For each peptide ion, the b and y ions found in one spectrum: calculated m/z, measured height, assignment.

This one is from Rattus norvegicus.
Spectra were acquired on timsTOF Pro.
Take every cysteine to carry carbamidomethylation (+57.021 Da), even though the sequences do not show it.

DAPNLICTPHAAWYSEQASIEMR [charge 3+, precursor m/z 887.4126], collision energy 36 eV
(306.16,56) <y2>, (435.20,20) <y3>, (511.25,53) <b5>, (548.29,69) <y4>,
(624.34,49) <b6>, (635.32,39) <y5>, (706.36,30) <y6>, (784.37,18) <b7>,
(849.39,90) <b15 2+>, (885.41,61) <b8>, (888.41,66) <y15 2+>, (938.94,100) <y16 2+>,
(963.46,37) <y8>, (1018.95,78) <y17 2+>, (1075.49,92) <y18 2+>, (1189.06,44) <y20 2+>,
(1213.55,27) <y10>, (1237.58,27) <y21 2+>, (1399.63,9) <y11>

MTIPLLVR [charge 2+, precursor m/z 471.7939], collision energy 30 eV
(233.10,100) <b2>, (387.27,55) <y3>, (500.36,6) <y4>, (556.32,50) <b5>,
(597.41,76) <y5>, (669.40,42) <b6>, (710.49,9) <y6>, (811.54,44) <y7>

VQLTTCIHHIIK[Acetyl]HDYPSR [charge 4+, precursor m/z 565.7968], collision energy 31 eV
(228.13,40) <b2>, (319.15,28) <y5 2+>, (359.20,34) <y3>, (472.73,38) <y7 2+>,
(522.27,60) <y4>, (529.27,20) <y8 2+>, (585.82,41) <y9 2+>, (637.29,34) <y5>,
(654.35,77) <y10 2+>, (722.88,100) <y11 2+>, (774.35,43) <y6>, (779.42,68) <y12 2+>,
(859.43,46) <y13 2+>, (909.96,47) <y14 2+>, (944.46,33) <y7>, (953.49,26) <b8>,
(960.48,33) <y15 2+>, (1017.02,42) <y16 2+>, (1057.54,26) <y8>, (1170.63,23) <y9>,
(1307.69,31) <y10>, (1444.74,8) <y11>

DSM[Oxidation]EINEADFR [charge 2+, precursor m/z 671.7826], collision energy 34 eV
(322.19,100) <y2>, (479.14,37) <b4>, (508.25,79) <y4>, (751.34,84) <y6>,
(993.46,60) <y8>

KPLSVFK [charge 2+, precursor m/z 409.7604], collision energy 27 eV
(294.18,64) <y2>, (393.25,36) <y3>, (480.28,43) <y4>, (525.34,31) <b5>,
(593.37,39) <y5>, (672.41,55) <b6>, (690.42,100) <y6>

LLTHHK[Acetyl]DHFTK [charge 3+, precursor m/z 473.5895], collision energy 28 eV
(227.18,13) <b2>, (248.16,14) <y2>, (324.16,3) <y5 2+>, (328.22,14) <b3>,
(395.23,14) <y3>, (409.21,17) <y6 2+>, (477.74,43) <y7 2+>, (512.77,18) <b8 2+>,
(532.29,20) <y4>, (546.27,45) <y8 2+>, (586.30,12) <b9 2+>, (596.80,100) <y9 2+>,
(602.34,9) <b5>, (636.83,19) <b10 2+>, (647.31,20) <y5>, (653.34,94) <y10 2+>,
(772.45,10) <b6>, (817.42,21) <y6>, (887.47,7) <b7>, (954.48,20) <y7>,
(1024.53,8) <b8>, (1091.54,6) <y8>

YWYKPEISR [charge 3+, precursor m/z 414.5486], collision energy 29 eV
(262.15,17) <y2>, (365.22,17) <y6 2+>, (375.24,10) <y3>, (504.28,35) <y4>,
(513.21,10) <b3>, (601.33,100) <y5>, (729.43,17) <y6>, (892.49,17) <y7>

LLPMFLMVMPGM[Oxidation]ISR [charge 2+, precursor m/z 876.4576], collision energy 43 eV
(602.34,23) <b5>, (676.34,33) <y6>, (715.42,7) <b6>, (807.39,100) <y7>,
(846.46,35) <b7>, (906.45,36) <y8>, (1037.49,35) <y9>, (1150.58,15) <y10>

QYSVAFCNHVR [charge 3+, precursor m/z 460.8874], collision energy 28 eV
(274.19,41) <y2>, (411.25,49) <y3>, (416.70,62) <y6 2+>, (452.22,73) <y7 2+>,
(501.75,44) <y8 2+>, (525.29,99) <y4>, (545.27,54) <y9 2+>, (603.77,44) <b10 2+>,
(685.32,100) <y5>, (832.39,40) <y6>, (903.43,30) <y7>, (1002.49,57) <y8>

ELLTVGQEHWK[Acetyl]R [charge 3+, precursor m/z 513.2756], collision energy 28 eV
(243.13,24) <b2>, (345.22,27) <y2>, (356.22,17) <b3>, (463.24,28) <y6 2+>,
(491.75,57) <y7 2+>, (531.30,20) <y3>, (541.28,26) <y8 2+>, (591.80,100) <y9 2+>,
(597.30,3) <b10 2+>, (648.35,47) <y10 2+>, (668.36,20) <y4>, (704.89,38) <y11 2+>,
(797.41,35) <y5>, (870.46,3) <b8>, (925.46,14) <y6>, (982.49,36) <y7>,
(1081.55,11) <y8>

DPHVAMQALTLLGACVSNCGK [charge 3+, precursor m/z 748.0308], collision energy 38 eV
(425.70,78) <b8 2+>, (520.25,100) <b5>, (532.76,69) <b10 2+>, (533.24,43) <y10 2+>,
(565.24,100) <y5>, (651.29,54) <b6>, (664.31,46) <y6>, (779.35,25) <b7>,
(824.34,54) <y7>, (839.43,72) <b16 2+>, (850.39,81) <b8>, (895.38,35) <y8>,
(952.40,90) <y9>, (1064.52,35) <b10>, (1065.48,81) <y10>, (1177.60,73) <b11>,
(1178.57,49) <y11>

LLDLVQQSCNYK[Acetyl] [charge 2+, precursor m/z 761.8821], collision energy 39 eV
(342.20,100) <b3>, (352.19,39) <y2>, (455.29,61) <b4>, (466.23,59) <y3>,
(554.35,41) <b5>, (626.26,43) <y4>, (682.41,16) <b6>, (713.29,40) <y5>,
(810.47,68) <b7>, (841.35,21) <y6>, (897.50,30) <b8>, (969.41,68) <y7>,
(1068.48,35) <y8>, (1171.58,36) <b10>, (1334.64,38) <b11>

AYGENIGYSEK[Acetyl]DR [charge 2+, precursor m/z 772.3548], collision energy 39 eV
(235.11,8) <b2>, (290.15,7) <y2>, (292.13,16) <b3>, (421.17,9) <b4>,
(460.25,21) <y3>, (535.21,14) <b5>, (589.29,15) <y4>, (648.30,18) <b6>,
(676.33,33) <y5>, (705.32,8) <b7>, (839.39,29) <y6>, (868.38,3) <b8>,
(896.41,100) <y7>, (955.42,5) <b9>, (1009.49,12) <y8>, (1084.46,4) <b10>,
(1123.54,15) <y9>, (1252.58,3) <y10>, (1254.56,1) <b11>, (1309.60,5) <y11>